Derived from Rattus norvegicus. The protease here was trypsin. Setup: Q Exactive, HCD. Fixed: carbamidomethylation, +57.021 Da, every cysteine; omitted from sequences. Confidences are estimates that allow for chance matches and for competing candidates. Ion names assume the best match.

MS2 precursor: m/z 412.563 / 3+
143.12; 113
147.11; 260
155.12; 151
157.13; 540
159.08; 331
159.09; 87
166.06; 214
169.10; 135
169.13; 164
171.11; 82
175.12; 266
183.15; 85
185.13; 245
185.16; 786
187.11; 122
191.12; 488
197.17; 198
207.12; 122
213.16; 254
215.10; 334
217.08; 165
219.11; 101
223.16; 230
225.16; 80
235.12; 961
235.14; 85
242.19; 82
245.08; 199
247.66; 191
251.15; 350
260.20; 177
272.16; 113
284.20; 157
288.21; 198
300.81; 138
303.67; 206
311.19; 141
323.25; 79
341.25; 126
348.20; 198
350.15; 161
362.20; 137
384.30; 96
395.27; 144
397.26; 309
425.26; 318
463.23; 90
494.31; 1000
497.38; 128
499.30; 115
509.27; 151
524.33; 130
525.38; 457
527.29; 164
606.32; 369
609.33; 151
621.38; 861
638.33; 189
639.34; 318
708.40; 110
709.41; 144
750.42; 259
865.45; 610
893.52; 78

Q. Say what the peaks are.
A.
  175.12 y(1)
  288.21 y(2)
  425.26 y(3)
  524.33 y(4)
  621.38 y(5)
  311.19 y(5)++
  750.42 y(6)
  865.45 y(7)
  159.08 b(2)
  272.16 b(3)
  284.20 ALV internal
  463.23 EPVH internal

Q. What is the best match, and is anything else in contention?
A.
  SALVDEPVHIR [firm]

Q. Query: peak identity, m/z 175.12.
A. The ion y(1) accounts for m/z 175.12: the last residue (R), charge 1+.